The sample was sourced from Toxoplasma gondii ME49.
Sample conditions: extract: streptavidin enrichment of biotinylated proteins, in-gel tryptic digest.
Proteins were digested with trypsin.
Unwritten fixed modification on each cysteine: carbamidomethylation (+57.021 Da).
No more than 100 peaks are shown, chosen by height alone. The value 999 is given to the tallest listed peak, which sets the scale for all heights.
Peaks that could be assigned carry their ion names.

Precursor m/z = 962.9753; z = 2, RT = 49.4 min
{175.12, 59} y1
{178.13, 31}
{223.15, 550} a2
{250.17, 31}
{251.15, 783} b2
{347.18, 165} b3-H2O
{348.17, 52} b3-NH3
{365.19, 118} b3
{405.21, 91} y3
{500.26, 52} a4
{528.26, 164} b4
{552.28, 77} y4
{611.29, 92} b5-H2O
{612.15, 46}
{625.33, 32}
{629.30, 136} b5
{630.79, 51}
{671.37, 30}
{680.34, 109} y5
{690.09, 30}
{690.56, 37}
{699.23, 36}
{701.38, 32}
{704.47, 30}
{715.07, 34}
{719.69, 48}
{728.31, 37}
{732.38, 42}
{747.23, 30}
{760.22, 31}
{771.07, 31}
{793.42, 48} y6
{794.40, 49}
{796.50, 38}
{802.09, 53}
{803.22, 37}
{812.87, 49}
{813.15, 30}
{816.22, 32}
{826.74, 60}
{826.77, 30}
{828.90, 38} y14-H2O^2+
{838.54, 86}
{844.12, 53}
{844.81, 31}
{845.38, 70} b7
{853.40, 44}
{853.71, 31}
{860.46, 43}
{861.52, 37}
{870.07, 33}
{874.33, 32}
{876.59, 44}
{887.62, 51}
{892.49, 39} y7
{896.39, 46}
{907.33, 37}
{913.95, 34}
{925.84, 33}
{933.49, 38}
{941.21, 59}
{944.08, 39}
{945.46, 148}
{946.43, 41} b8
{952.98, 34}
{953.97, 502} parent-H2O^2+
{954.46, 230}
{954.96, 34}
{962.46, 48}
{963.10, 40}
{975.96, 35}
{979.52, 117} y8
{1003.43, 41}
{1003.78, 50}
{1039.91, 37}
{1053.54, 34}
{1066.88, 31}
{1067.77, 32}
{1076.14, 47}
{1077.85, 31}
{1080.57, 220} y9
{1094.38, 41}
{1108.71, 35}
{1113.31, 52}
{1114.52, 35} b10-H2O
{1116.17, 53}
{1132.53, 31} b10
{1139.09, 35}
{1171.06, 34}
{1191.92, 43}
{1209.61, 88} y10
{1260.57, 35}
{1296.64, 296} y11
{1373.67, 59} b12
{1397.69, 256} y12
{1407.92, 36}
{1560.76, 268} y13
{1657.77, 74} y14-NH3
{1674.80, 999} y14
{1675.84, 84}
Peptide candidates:
1) HLNYTSETSVLQFTER	99%
PTMs: none
Theoretical neutral mass: 1923.9327 Da
Precursor error: +1.8 ppm
Intensity explained: 64%
Backbone bonds with an ion: 13 of 15
Taxon: Toxoplasma gondii
Measured neutral mass: 1923.936 Da